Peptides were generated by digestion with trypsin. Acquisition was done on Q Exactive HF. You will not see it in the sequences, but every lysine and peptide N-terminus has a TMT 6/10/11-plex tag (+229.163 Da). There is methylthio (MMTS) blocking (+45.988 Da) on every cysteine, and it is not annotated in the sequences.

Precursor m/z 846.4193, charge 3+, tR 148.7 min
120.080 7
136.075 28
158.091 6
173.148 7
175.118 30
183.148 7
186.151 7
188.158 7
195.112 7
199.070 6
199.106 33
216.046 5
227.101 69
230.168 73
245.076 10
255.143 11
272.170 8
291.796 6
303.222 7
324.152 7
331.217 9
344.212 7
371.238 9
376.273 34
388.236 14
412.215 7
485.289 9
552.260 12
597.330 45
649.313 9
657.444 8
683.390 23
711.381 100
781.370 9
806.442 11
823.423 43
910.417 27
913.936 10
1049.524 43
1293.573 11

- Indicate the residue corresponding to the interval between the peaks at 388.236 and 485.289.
  A residue mass of 97.053, that of proline (P), matches the observed gap of 97.053.

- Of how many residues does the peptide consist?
  It has 21 residues.

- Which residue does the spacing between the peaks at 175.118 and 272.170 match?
  Gap: 97.052 | Match: proline (P) | Residue mass: 97.053

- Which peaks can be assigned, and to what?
  175.118: y1 +R | 272.170: y2 +P | 371.238: y3 +V | 597.330: y5 +PE | 823.423: y7 +PE | 412.215: y7(2+) | 1049.524: y9 +PE | 1293.573: y11 +DE | 913.936: y16(2+) | 331.217: b1 +T | 388.236: b2 +G | 485.289: b3 +P | 711.381: b5 +PE | 158.091: y1-NH3 | 255.143: y2-NH3 | 303.222: a1 | 683.390: a5 | 195.112: internal PP | 199.106: internal PE-CO | 227.101: internal PE | 245.076: internal ED | 324.152: internal PPE | 552.260: internal PPLED | 649.313: internal PPPLED | 230.168: tag ion

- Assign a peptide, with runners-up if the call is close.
  1) TGPPEPPPLEDEPEPEPEVPR (confidence 0.99)

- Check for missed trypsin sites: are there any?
  None were missed.

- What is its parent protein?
  Junctophilin-2 (Jph2, Q2PS20, Rattus norvegicus), residues 566 to 586.

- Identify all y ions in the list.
  y1, y2, y3, y5, y7, y9, y11 and y16.

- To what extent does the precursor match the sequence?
  We calculate m/z 846.4251, so the error is -6.9 ppm.